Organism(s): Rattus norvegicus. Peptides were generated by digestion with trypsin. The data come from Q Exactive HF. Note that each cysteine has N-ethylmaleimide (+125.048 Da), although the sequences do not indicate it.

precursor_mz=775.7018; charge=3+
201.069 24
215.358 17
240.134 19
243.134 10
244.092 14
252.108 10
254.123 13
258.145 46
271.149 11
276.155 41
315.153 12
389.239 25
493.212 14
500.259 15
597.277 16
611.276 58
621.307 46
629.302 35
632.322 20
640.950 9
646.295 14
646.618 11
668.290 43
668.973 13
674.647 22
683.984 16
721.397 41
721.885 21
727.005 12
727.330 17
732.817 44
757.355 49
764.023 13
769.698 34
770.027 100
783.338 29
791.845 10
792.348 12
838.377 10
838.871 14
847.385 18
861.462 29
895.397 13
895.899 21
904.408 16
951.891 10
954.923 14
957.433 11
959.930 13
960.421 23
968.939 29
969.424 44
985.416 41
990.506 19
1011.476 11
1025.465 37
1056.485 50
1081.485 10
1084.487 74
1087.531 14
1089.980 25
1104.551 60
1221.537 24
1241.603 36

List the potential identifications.
NRTQEQCVHNETKNELEK - 0.99

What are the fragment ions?
243.13: internal EL, 244.09: internal NE, 252.11: internal HN, 254.12: b2-NH3, 258.15: y2-H2O, 271.15: b2, 276.16: y2, 315.15: b5^2, 389.24: y3, 493.21: b7^2, 500.26: b4, 611.28: b9^2, 621.31: y10^2, 629.30: b5, 632.32: y5, 668.29: b10^2, 732.82: b11^2, 757.36: b6, 769.70: p-H2O^3, 770.03: p-NH3^3, 783.34: b12^2, 838.38: b13-H2O^2, 838.87: b13-NH3^2, 847.39: b13^2, 861.46: y7, 895.40: b14-H2O^2, 895.90: b14-NH3^2, 904.41: b14^2, 959.93: b15-H2O^2, 960.42: b15-NH3^2, 968.94: b15^2, 985.42: b7, 990.51: y8, 1025.47: b16^2, 1056.49: a8, 1081.49: b17-NH3^2, 1084.49: b8, 1087.53: y9-NH3, 1089.98: b17^2, 1104.55: y9, 1221.54: b9, 1241.60: y10

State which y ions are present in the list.
y2, y3, y5, y7, y8, y9 and y10.

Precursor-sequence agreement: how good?
m/z calculated: 775.7011. Resulting error: +0.9 ppm.

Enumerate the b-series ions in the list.
b2, b4, b5, b6, b7, b8, b9, b10, b11, b12, b13, b14, b15, b16 and b17.